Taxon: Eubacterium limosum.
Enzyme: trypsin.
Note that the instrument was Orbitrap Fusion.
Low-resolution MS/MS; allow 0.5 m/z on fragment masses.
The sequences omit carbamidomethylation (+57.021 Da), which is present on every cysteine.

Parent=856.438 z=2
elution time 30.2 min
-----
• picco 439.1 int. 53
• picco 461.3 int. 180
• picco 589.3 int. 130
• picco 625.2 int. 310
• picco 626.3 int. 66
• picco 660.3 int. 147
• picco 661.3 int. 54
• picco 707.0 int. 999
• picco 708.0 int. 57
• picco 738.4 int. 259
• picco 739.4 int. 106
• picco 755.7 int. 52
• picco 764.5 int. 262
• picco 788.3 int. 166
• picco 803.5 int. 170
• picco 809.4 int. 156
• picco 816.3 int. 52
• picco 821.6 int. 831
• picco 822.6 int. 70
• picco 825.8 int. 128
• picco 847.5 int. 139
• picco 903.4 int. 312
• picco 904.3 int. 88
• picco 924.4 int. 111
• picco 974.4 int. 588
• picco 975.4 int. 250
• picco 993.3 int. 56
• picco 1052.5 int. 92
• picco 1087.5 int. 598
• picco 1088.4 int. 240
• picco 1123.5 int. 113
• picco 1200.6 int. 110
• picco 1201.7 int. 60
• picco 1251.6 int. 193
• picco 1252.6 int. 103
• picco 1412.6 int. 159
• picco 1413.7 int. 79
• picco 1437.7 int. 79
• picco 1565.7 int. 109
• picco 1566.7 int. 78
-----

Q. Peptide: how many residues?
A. Peptide length = 15 residues.

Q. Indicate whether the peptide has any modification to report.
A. No, nothing to report.

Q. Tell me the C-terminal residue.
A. It is lysine (K).

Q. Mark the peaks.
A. y3 +WQK 461.3 | y4 +Q 589.3 | y5 +A 660.3 | y6 +Q 788.3 | y7 +D 903.4 | y8 +A 974.4 | y9 +I 1087.5 | y10 +I 1200.6 | y12 +PD 1412.6 | y12 2+ 707.0 | y13 2+ +D 764.5 | b6 625.2 | b7 +I 738.4 | b8 +A 809.4 | b9 +D 924.4 | b10 +Q 1052.5 | b11 +A 1123.5 | b12 +Q 1251.6 | b13 +W 1437.7 | b14 +Q 1565.7 | p-H2O 2+ 847.5 | b6 isotope 626.3 | y5 isotope 661.3 | b7 isotope 739.4 | y7 isotope 904.3 | y8 isotope 975.4 | y9 isotope 1088.4 | y10 isotope 1201.7 | b12 isotope 1252.6 | y12 isotope 1413.7 | b14 isotope 1566.7

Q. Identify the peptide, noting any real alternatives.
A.
1. IADPDIIADQAQWQK (0.99)

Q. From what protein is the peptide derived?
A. Peptide chain release factor 1 (prfA, A0AAC9QTY3), residues 19 to 33.